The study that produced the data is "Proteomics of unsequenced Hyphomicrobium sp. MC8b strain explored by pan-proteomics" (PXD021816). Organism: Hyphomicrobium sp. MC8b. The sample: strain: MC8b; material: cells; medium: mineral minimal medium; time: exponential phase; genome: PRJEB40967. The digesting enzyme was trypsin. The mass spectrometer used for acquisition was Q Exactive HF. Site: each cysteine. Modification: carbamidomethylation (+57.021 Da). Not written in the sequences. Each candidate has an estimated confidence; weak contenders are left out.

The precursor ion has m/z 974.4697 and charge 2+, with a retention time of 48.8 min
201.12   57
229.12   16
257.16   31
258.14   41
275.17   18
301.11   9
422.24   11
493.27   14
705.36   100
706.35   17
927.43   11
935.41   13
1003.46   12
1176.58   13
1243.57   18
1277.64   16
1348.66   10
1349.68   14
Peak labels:
705.36  y6+
201.12  a2+
258.14  y2-NH3+
257.16  y2-H2O+
1243.57  b12+
275.17  y2+
1277.64  y11+
229.12  b2+
493.27  y4+
1176.58  y10+
935.41  y8+
422.24  y3+
1348.66  y12+
301.11  internal NGE
Sequences that fit:
1. DINGEAATLKDDPDAFQK: very high
PTMs: none | Molecular formula: C83H130N22O32 | Calculated monoisotopic mass: 1946.9222 Da | Precursor mass error: +1.4 ppm | Explained intensity: 87% | Cleavages seen: 9 of 17 | Precursor neutral mass: 1946.925 Da